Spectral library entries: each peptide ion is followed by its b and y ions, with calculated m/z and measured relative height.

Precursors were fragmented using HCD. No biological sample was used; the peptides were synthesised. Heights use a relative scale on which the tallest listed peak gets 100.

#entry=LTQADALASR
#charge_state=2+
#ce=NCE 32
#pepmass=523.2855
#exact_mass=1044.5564
#Peak m/z,I %,Annotation
175.119,26.34,y1
215.139,31.20,b2
262.151,15.08,y2
333.188,44.73,y3
343.198,5.27,b3
414.235,3.43,b4
416.220,13.59,y8²⁺
446.272,23.60,y4
466.743,10.91,y9²⁺
517.309,41.02,y5
600.299,4.09,b6
632.336,58.69,y6
703.373,100.00,y7
831.432,70.31,y8

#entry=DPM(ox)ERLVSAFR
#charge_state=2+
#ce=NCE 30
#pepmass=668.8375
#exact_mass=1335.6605
#Peak m/z,I %,Annotation
175.119,2.81,y1
424.759,1.76,y7²⁺
480.257,0.82,y4
489.280,0.34,y8²⁺
562.798,0.59,y9²⁺
579.325,66.26,y5
611.324,100.00,y10²⁺
692.409,0.96,y6
857.419,0.27,b7
1015.488,0.34,b9
1162.556,0.66,b10

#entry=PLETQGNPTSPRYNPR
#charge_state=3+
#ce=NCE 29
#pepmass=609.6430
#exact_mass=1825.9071
#Peak m/z,I %,Annotation
175.119,2.27,y1
211.144,26.46,b2
272.172,0.96,y2
340.187,15.43,b3
401.720,1.21,y6²⁺
441.234,3.59,b4
445.236,1.18,y7²⁺
544.286,13.37,y9²⁺
569.293,2.83,b5
601.307,8.11,y10²⁺
629.818,36.16,y11²⁺
693.847,23.61,y12²⁺
740.357,1.64,b7
744.371,61.33,y13²⁺
808.892,100.00,y14²⁺
865.434,35.57,y15²⁺
889.464,0.68,y7

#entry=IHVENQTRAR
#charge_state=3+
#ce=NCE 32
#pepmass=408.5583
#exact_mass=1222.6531
#Peak m/z,I %,Annotation
175.119,21.48,y1
246.156,3.92,y2
251.150,18.51,b2
373.207,16.10,y6²⁺
437.728,31.01,y7²⁺
479.261,5.09,b4
487.262,100.00,y8²⁺
555.792,19.25,y9²⁺

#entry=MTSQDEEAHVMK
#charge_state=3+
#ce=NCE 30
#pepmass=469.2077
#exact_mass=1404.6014
#Peak m/z,I %,Annotation
147.113,43.21,y1
233.095,31.40,b2
257.644,2.72,y4²⁺
278.153,43.48,y2
293.163,7.68,y5²⁺
377.222,23.61,y3
422.205,3.28,y7²⁺
479.719,12.65,y8²⁺
514.281,26.10,y4
543.748,16.37,y9²⁺
585.318,34.23,y5
587.264,45.97,y10²⁺
637.788,31.86,y11²⁺
714.360,32.03,y6
843.403,29.98,y7
958.430,100.00,y8
1086.488,12.71,y9

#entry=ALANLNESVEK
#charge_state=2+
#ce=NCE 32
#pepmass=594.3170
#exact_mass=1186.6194
#Peak m/z,I %,Annotation
147.113,9.95,y1
185.128,93.07,b2
256.166,15.30,b3
276.155,14.14,y2
370.208,8.62,b4
375.224,8.90,y3
409.716,1.45,y7²⁺
462.256,25.07,y4
466.738,2.33,y8²⁺
483.293,4.91,b5
502.256,1.24,y9²⁺
558.798,1.70,y10²⁺
591.298,18.79,y5
705.341,60.25,y6
726.378,0.37,b7
818.425,40.41,y7
932.468,54.98,y8
1003.505,100.00,y9
1116.589,1.41,y10

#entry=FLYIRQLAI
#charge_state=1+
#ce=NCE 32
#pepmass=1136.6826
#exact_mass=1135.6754
#Peak m/z,I %,Annotation
261.160,42.99,b2
424.223,66.50,b3
537.307,13.78,b4
600.383,20.95,y5
693.408,100.00,b5
713.467,9.63,y6
821.467,19.02,b6
876.530,12.15,y7
934.551,18.05,b7
1005.588,44.19,b8

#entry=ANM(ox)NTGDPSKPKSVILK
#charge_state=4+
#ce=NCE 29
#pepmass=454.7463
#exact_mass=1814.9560
#Peak m/z,I %,Annotation
147.113,10.60,y1
186.087,5.57,b2
260.197,7.32,y2
333.123,4.61,b3
366.241,48.36,y10³⁺
373.281,4.98,y3
392.768,4.72,y7²⁺
404.583,1.39,y11³⁺
423.591,0.98,y12³⁺
447.166,5.47,b4
456.816,5.50,y8²⁺
457.273,1.82,y13³⁺
472.349,1.77,y4
500.332,9.80,y9²⁺
544.299,3.87,y15³⁺
548.213,4.19,b5
548.858,100.00,y10²⁺
557.291,1.14,b16³⁺
559.381,4.47,y5
582.314,1.21,y16³⁺
605.235,2.18,b6
606.372,10.72,y11²⁺
634.882,16.54,y12²⁺
685.406,5.79,y13²⁺
687.476,0.96,y6
720.262,1.95,b7
742.428,3.16,y14²⁺
784.529,22.07,y7
912.624,1.45,y8
999.656,2.10,y9

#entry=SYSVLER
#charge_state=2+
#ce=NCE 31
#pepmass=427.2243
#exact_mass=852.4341
#Peak m/z,I %,Annotation
175.119,14.05,y1
251.103,12.79,b2
304.162,3.75,y2
338.135,3.28,b3
417.246,20.04,y3
516.314,13.77,y4
603.346,100.00,y5
766.409,2.99,y6